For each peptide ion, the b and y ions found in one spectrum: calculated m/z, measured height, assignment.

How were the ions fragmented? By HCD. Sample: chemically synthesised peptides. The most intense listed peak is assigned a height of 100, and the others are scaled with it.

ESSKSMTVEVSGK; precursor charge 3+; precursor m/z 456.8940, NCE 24
147.113(3) [y1+] 195.621(1) [y4++]
204.134(12) [y2+] 217.082(1) [b2+]
260.142(1) [y5++] 291.166(30) [y3+]
309.676(10) [y6++] 360.200(3) [y7++]
376.168(1) [b7++] 390.235(42) [y4+]
519.277(100) [y5+] 533.284(2) [y10++]
576.800(10) [y11++] 618.346(37) [y6+]
620.316(14) [y12++] 650.281(2) [b6+]
719.393(16) [y7+] 751.329(7) [b7+]
850.398(2) [b8+] 937.466(3) [y9+]

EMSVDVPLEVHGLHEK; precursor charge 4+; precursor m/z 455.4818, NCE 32
147.113(13) [y1+] 261.090(13) [b2+]
276.155(11) [y2+] 292.164(1) [y5++]
348.122(7) [b3+] 360.693(16) [y6++]
386.880(48) [y10+++] 410.227(12) [y7++]
413.214(19) [y3+] 447.191(4) [b4+]
458.245(2) [y12+++] 474.749(16) [y8++]
526.298(5) [y4+] 531.291(43) [y9++]
562.218(25) [b5+] 579.817(100) [y10++]
583.320(40) [y5+] 629.351(1) [y11++]
661.286(1) [b6+] 686.865(2) [y12++]
720.379(38) [y6+] 819.447(21) [y7+]
948.490(26) [y8+] 1061.574(8) [y9+]
1158.627(2) [y10+]

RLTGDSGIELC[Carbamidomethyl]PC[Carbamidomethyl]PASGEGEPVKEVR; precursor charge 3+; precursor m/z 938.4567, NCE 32
175.119(11) [y1+] 274.187(23) [y2+]
364.227(12) [y6++] 400.717(7) [b8++]
403.230(9) [y3+] 457.259(4) [y8++]
465.238(16) [b9++] 521.780(12) [y9++]
531.325(11) [y4+] 543.289(23) [b5+]
550.291(5) [y10++] 593.807(14) [y11++]
601.795(7) [b11++] 630.321(3) [b6+]
677.852(55) [y13++] 687.342(23) [b7+]
727.446(42) [y6+] 757.867(11) [y14++]
800.426(26) [b8+] 806.393(45) [y15++]
886.409(14) [y16++] 913.510(25) [y8+]
929.469(100) [b9+] 1007.472(6) [y18++]
1042.553(70) [y9+] 1099.574(40) [y10+]
1186.606(49) [y11+] 1202.583(80) [b11+]
1257.643(14) [y12+] 1270.591(5) [b24++]
1354.696(95) [y13+] 1459.667(19) [b13+]
1514.727(7) [y14+] 1611.780(35) [y15+]
1771.810(4) [y16+]

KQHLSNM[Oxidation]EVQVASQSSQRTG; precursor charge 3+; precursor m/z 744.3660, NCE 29
257.161(3) [b2+] 333.188(7) [y3+]
382.188(2) [y7++] 394.220(6) [b3+]
425.704(3) [y8++] 428.211(9) [b7++]
461.247(8) [y4+] 492.732(51) [b8++]
507.304(10) [b4+] 510.757(6) [y10++]
542.266(51) [b9++] 548.279(22) [y5+]
574.786(10) [y11++] 594.336(3) [b5+]
606.296(100) [b10++] 624.321(7) [y12++]
635.311(52) [y6+] 655.830(55) [b11++]
691.348(35) [b12++] 708.379(3) [b6+]
734.864(11) [b13++] 763.369(29) [y7+]
798.894(5) [b14++] 842.410(5) [b15++]
850.401(84) [y8+] 855.414(3) [b7+]
921.438(95) [y9+] 984.457(10) [b8+]
1020.507(41) [y10+] 1083.525(16) [b9+]
1148.565(29) [y11+] 1211.584(9) [b10+]
1247.634(3) [y12+]

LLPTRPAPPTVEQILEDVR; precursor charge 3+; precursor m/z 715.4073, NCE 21
175.119(4) [y1+] 227.175(32) [b2+]
274.187(10) [y2+] 389.214(4) [y3+]
436.745(4) [y7++] 501.267(3) [y8++]
518.257(19) [y4+] 572.348(5) [b11++]
631.341(36) [y5+] 636.869(6) [b12++]
698.378(11) [y12++] 700.898(22) [b13++]
744.425(16) [y6+] 749.467(7) [b7+]
757.440(18) [b14++] 813.983(7) [b15++]
872.484(13) [y7+] 936.017(5) [b17++]
959.523(100) [y17++] 1001.526(10) [y8+]

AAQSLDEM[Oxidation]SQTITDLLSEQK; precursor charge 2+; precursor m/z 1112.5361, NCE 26
143.081(8) [b2+] 147.113(7) [y1+]
271.140(20) [b3+] 275.171(24) [y2+]
358.172(22) [b4+] 404.214(16) [y3+]
471.256(15) [b5+] 491.246(100) [y4+]
586.283(17) [b6+] 604.330(45) [y5+]
715.326(10) [b7+] 717.414(25) [y6+]
832.441(30) [y7+] 862.361(12) [b8+]
933.489(86) [y8+] 949.393(7) [b9+]
977.470(7) [y17++] 1041.499(9) [y18++]
1046.573(28) [y9+] 1077.452(13) [b10+]
1147.620(44) [y10+] 1178.499(9) [b11+]
1275.679(16) [y11+] 1291.583(7) [b12+]
1362.711(41) [y12+] 1507.658(5) [b14+]
1509.746(20) [y13+] 1620.742(7) [b15+]
1638.789(14) [y14+] 1733.826(4) [b16+]
1753.816(28) [y15+] 1866.900(4) [y16+]
1953.932(6) [y17+]

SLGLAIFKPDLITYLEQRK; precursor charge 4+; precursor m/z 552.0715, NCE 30
147.113(6) [y1+] 201.123(20) [b2+]
258.145(8) [b3+] 371.229(2) [b4+]
418.735(4) [y6++] 431.272(2) [y3+]
442.266(2) [b5+] 459.258(2) [y11+++]
469.259(7) [y7++] 560.315(6) [y4+]
582.343(2) [y9++] 588.673(5) [y14+++]
612.352(21) [y15+++] 650.047(5) [y16+++]
669.054(100) [y17+++] 673.399(5) [y5+]
688.383(16) [y11++] 706.749(5) [y18+++]
752.430(6) [y12++] 825.964(14) [y13++]
836.462(7) [y6+] 882.506(3) [y14++]
918.025(7) [y15++] 937.510(7) [y7+]

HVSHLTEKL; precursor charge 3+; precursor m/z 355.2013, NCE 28
132.102(45) [y1+] 231.116(60) [b4++]
237.135(75) [b2+] 245.647(2) [y4++]
260.197(62) [y2+] 287.658(22) [b5++]
302.189(3) [y5++] 324.167(35) [b3+]
338.182(56) [b6++] 370.719(8) [y6++]
389.239(10) [y3+] 402.704(31) [b7++]
414.235(11) [y7++] 461.226(100) [b4+]
463.769(8) [y8++] 466.751(21) [b8++]
490.287(53) [y4+] 574.310(14) [b5+]
603.371(16) [y5+] 675.357(7) [b6+]
740.430(1) [y6+] 804.400(10) [b7+]

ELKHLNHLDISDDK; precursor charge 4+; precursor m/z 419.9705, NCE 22
147.113(20) [y1+] 232.603(13) [y4++]
262.140(100) [y2+] 289.145(8) [y5++]
329.191(2) [b8+++] 367.533(12) [b9+++]
377.167(22) [y3+] 403.201(11) [y7++]
405.228(2) [b10+++] 436.218(2) [y11+++]
436.741(16) [b7++] 464.199(95) [y4+]
472.581(9) [b12+++] 478.916(3) [y12+++]
493.283(3) [b8++] 510.923(3) [b13+++]
516.611(3) [y13+++] 528.751(3) [y9++]
550.796(47) [b9++] 577.283(49) [y5+]
585.293(13) [y10++] 607.338(14) [b10++]
650.854(6) [b11++] 692.310(36) [y6+]
708.367(3) [b12++]